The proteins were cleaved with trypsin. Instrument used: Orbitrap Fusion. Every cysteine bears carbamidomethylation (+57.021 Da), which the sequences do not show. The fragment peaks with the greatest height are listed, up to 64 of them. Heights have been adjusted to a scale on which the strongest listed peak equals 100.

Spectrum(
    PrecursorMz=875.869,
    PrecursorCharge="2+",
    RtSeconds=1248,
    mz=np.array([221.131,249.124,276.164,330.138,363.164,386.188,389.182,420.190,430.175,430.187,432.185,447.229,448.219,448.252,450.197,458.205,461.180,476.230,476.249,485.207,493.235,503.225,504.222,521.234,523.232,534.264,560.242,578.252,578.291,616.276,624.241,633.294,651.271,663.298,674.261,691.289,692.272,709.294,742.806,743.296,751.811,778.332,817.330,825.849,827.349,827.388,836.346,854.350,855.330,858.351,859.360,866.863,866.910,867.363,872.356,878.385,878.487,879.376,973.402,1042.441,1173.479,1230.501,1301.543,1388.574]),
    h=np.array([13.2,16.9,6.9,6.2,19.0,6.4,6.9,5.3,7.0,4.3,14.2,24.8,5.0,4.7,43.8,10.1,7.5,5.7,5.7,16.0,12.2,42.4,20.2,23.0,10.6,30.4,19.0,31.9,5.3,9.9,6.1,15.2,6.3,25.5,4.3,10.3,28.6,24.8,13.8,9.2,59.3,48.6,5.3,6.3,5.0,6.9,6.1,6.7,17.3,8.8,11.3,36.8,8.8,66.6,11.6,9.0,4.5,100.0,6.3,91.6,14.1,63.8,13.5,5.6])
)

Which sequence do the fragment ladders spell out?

The neutral mass calculated from the precursor m/z 875.869 and charge 2+ is 1749.723 Da.

Stepping through the y ions from the C-terminus, beginning from water plus a proton (19.018):
y2 276.164: +257.146 = a gap consistent with E + K, or R + T
y4 447.229: +171.065 = a gap consistent with G + N
y5 534.264: +87.035 = S
y6 663.298: +129.034 = E
y7 778.332: +115.034 = D
y8 879.376: +101.044 = T
y9 1042.441: +163.065 = Y
y10 1173.479: +131.038 = M
y11 1230.501: +57.022 = G
y12 1301.543: +71.042 = A
y13 1388.574: +87.031 = S
Subtracting the last y ion from MH+: 362.16 = a gap that this step does not resolve

Start at 1.007 (a proton) and follow the b series from the N-terminus:
b2 249.124: +248.117 = a gap consistent with F + T
b3 363.164: +114.040 = N
b4 450.197: +87.033 = S
b5 521.234: +71.037 = A
b6 578.252: +57.018 = G
b7 709.294: +131.042 = M
b8 872.356: +163.062 = Y
b9 973.402: +101.046 = T

From these steps alone: (248.117 Da)NSAGMYTDES(171.065 Da)(257.146 Da).

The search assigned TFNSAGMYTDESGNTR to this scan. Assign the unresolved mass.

248.117 Da is TF, whose residues add up to 248.116.
171.065 Da is GN, whose residues add up to 171.064.
257.146 Da is TR, whose residues add up to 257.149.
Its calculated mass is 1749.726 Da, and the precursor gives 1749.723.

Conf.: 99%
Interpreted peaks:
  276.164 y2+
  447.229 y4+
  534.264 y5+
  663.298 y6+
  778.332 y7+
  879.376 y8+
  1042.441 y9+
  1173.479 y10+
  1230.501 y11+
  1301.543 y12+
  651.271 y12++
  1388.574 y13+
  751.811 y14++
  249.124 b2+
  363.164 b3+
  450.197 b4+
  521.234 b5+
  578.252 b6+
  709.294 b7+
  872.356 b8+
  973.402 b9+
  742.806 y14-H2O++
  743.296 y14-NH3++
  432.185 b4-H2O+
  503.225 b5-H2O+
  560.242 b6-H2O+
  691.289 b7-H2O+
  692.272 b7-NH3+
  854.350 b8-H2O+
  855.330 b8-NH3+
  221.131 a2+
  493.235 a5+
  866.863 precursor-H2O++
  867.363 precursor-NH3++
  330.138 internal-NSAG